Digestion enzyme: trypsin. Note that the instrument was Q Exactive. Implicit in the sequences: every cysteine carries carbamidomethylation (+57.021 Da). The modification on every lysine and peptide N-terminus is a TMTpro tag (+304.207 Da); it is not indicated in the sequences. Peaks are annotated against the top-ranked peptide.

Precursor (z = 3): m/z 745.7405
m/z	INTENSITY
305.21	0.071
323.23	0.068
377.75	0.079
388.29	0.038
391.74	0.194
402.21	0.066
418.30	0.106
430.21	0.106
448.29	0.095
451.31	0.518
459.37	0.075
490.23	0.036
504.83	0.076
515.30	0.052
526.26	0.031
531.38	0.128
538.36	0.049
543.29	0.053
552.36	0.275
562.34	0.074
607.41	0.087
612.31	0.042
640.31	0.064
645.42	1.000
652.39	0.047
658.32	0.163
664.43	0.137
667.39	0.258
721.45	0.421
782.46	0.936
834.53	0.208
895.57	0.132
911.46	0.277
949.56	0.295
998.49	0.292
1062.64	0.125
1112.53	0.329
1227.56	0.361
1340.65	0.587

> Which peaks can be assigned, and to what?
645.42 is b3; 1340.65 is y9; 1227.56 is y8; 1112.53 is y7; 998.49 is y6; 911.46 is y5; 552.36 is y2; 667.39 is y3; 391.74 is b4 2+; 895.57 is b5; 531.38 is b2; 418.30 is b1; 448.29 is b5 2+; 504.83 is b6 2+; 562.34 is b7 2+; 305.21 is intact tag

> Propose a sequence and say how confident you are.
LLNHILDNSEDDTK
Posterior probability: 0.99

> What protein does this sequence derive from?
Proteasome activator complex subunit 4 (PSME4, Q14997), residues 875 to 888.

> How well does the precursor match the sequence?
From the calculated m/z, 745.7419, an error of -1.9 ppm follows.

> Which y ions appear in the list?
y2, y3, y5, y6, y7, y8 and y9.

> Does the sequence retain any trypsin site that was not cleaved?
The peptide contains none.